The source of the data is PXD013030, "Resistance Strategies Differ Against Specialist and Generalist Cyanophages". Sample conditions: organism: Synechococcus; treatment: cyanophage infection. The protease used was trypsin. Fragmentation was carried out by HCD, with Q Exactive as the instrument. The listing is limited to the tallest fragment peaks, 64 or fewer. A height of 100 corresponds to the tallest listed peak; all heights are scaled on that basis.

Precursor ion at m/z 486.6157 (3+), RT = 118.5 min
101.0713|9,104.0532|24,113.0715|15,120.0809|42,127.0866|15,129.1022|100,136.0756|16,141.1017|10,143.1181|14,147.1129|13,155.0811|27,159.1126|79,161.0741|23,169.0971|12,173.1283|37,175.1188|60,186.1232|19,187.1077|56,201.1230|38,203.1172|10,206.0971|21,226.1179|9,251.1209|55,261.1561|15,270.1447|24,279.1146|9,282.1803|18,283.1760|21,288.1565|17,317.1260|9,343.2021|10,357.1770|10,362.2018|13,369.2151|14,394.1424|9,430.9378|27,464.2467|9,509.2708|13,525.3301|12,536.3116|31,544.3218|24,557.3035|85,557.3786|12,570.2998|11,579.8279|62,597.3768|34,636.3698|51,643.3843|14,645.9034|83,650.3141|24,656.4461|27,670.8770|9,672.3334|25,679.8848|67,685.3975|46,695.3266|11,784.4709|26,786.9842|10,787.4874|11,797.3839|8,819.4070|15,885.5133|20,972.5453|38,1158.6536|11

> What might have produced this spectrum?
{"VSLSVSTVKPLGDR": "very high, 99%"}

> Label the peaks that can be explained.
159.1126 a(2); 169.0971 b(2)-H2O; 173.1283 int SL-CO; 175.1188 y(1); 187.1077 b(2); 201.1230 int SL; 270.1447 int SLS-H2O; 282.1803 b(3)-H2O; 288.1565 int SLS; 343.2021 y(6)++; 369.2151 b(4)-H2O; 536.3116 y(10)++; 557.3035 y(5); 579.8279 y(11)++; 636.3698 y(12)++; 670.8770 y(13)-H2O++; 679.8848 y(13)++; 685.3975 y(6); 784.4709 y(7); 885.5133 y(8); 972.5453 y(9); 1158.6536 y(11)

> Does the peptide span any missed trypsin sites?
No missed cleavages.

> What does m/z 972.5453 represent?
Peak at m/z 972.5453, assigned y(9): the last 9 residues (STVKPLGDR), charge 1+.